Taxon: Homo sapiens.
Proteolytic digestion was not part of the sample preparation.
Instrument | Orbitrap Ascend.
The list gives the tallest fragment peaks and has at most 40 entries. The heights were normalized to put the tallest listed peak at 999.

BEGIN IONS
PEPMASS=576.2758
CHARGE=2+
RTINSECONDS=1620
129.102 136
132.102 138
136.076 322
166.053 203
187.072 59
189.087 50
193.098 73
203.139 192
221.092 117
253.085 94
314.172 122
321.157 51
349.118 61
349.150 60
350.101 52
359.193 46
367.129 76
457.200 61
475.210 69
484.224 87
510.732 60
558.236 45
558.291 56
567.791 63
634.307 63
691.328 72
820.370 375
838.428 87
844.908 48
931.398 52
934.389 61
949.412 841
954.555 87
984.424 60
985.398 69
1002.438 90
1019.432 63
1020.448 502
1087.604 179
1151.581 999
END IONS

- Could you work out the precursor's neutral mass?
  Take the m/z, subtract 1.00728, multiply what remains by 2, and you get 1150.537 Da.

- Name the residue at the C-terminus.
  Leucine or isoleucine, L/I.

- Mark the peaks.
  132.102 → y(1)
203.139 → y(2)
359.193 → b(3)
634.307 → b(6)
691.328 → b(7)
820.370 → b(8)
949.412 → b(9)
475.210 → b(9)^2
1020.448 → b(10)
510.732 → b(10)^2
314.172 → y(3)-18
931.398 → b(9)-18
1002.438 → b(10)-18
187.072 → int. GE
189.087 → int. TS

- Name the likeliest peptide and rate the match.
  1. KETSSTGEEAL, probability 99%

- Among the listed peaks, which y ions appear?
  y1 and y2.

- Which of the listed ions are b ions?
  b3, b6, b7, b8, b9 and b10.